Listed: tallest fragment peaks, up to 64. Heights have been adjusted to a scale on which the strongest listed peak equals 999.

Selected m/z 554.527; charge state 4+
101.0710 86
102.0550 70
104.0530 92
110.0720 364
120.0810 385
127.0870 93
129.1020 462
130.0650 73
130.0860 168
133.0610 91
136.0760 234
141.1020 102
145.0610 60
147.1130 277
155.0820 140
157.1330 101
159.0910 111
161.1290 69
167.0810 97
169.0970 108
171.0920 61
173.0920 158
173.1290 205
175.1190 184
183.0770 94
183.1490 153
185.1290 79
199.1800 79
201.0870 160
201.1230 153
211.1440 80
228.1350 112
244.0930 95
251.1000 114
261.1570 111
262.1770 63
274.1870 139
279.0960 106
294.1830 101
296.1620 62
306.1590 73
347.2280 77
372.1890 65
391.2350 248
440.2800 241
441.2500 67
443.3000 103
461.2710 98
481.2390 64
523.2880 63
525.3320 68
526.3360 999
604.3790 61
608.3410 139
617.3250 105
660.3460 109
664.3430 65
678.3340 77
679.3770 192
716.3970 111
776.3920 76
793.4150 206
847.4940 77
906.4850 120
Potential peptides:
#1 VGPPHDHGNFMGPVIHAASFK (confidence 60%)
Measured neutral mass: 2214.079 Da
What each peak is:
101.0710 86 ?
102.0550 70 ?
104.0530 92 immonium M
110.0720 364 immonium H
120.0810 385 immonium F
127.0870 93 ?
129.1020 462 a2
130.0650 73 ?
130.0860 168 y1-NH3
133.0610 91 ?
136.0760 234 ?
141.1020 102 ?
145.0610 60 ?
147.1130 277 y1
155.0820 140 ?
157.1330 101 ?
159.0910 111 ?
161.1290 69 ?
167.0810 97 ?
169.0970 108 ?
171.0920 61 ?
173.0920 158 ?
173.1290 205 ?
175.1190 184 ?
183.0770 94 ?
183.1490 153 ?
185.1290 79 ?
199.1800 79 ?
201.0870 160 ?
201.1230 153 ?
211.1440 80 ?
228.1350 112 ?
244.0930 95 ?
251.1000 114 ?
261.1570 111 ?
262.1770 63 ?
274.1870 139 ?
279.0960 106 ?
294.1830 101 y2
296.1620 62 ?
306.1590 73 ?
347.2280 77 ?
372.1890 65 ?
391.2350 248 ?
440.2800 241 ?
441.2500 67 ?
443.3000 103 ?
461.2710 98 ?
481.2390 64 ?
523.2880 63 y5
525.3320 68 ?
526.3360 999 ?
604.3790 61 ?
608.3410 139 ?
617.3250 105 ?
660.3460 109 y6
664.3430 65 ?
678.3340 77 ?
679.3770 192 ?
716.3970 111 ?
776.3920 76 ?
793.4150 206 ?
847.4940 77 ?
906.4850 120 ?

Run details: Taxonomy: Neurospora crassa. The proteins had been digested by trypsin. Measurements were performed with Q Exactive as the instrument.